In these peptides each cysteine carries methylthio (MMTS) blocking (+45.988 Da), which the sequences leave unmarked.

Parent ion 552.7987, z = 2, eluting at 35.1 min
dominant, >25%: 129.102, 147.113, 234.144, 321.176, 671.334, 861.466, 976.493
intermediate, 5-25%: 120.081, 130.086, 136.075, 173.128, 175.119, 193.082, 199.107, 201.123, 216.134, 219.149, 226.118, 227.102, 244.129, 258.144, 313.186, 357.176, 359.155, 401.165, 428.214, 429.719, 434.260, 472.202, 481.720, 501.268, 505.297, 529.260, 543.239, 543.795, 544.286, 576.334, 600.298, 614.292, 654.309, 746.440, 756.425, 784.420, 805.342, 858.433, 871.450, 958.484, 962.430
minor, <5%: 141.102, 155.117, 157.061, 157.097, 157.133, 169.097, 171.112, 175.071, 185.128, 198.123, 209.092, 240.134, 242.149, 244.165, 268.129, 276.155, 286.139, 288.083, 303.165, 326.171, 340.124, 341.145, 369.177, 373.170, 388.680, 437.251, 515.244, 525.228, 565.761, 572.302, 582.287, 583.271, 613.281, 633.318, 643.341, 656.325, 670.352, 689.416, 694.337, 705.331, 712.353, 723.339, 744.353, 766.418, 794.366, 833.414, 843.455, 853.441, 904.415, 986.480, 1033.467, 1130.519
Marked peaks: 147.113 = y1 +K | 234.144 = y2 +S | 321.176 = y3 +S | 434.260 = y4 +I | 505.297 = y5 +A | 576.334 = y6 +A | 689.416 = y7 +L | 746.440 = y8 +G | 861.466 = y9 +D | 976.493 = y10 +D | 244.129 = b2 +KD | 359.155 = b3 +D | 529.260 = b5 +GL | 600.298 = b6 +A | 671.334 = b7 +A | 784.420 = b8 +I | 871.450 = b9 +S | 958.484 = b10 +S | 129.102 = y1-H2O | 130.086 = y1-NH3 | 303.165 = y3-H2O | 843.455 = y9-H2O | 226.118 = b2-H2O | 227.102 = b2-NH3 | 341.145 = b3-H2O | 582.287 = b6-H2O | 583.271 = b6-NH3 | 654.309 = b7-NH3 | 853.441 = b9-H2O | 216.134 = a2 | 501.268 = a5 | 572.302 = a6 | 643.341 = a7 | 756.425 = a8 | 543.795 = precursor-H2O^2 | 544.286 = precursor-NH3^2 | 157.061 = int. SS-H2O | 157.133 = int. LA-CO | 171.112 = int. GL | 173.128 = int. IS-CO | 175.071 = int. SS | 185.128 = int. LA | 201.123 = int. IS | 242.149 = int. GLA | 286.139 = int. DGL | 288.083 = int. DDG | 313.186 = int. GLAA | 357.176 = int. DGLA | 401.165 = int. DDGL
Candidates:
1) KDDGLAAISSK (almost certain, 99%)
Modifications: none
Elemental formula: C46H81N13O18
Calculated monoisotopic mass: 1103.5823 Da
Mass error: +0.5 ppm
Backbone bonds with an ion: 10 of 10
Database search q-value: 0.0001
Protein: Uncharacterized protein (AXG93_2508s1210, A0A176WDG1)
Position in protein: 8-18
Taxon: Marchantia polymorpha
Measured neutral mass: 1103.583 Da
Residues whose order the peaks leave open: none

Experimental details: Biological source: Marchantia polymorpha. The protease here was trypsin. Precursors were fragmented using HCD; instrument: Orbitrap Exploris 480.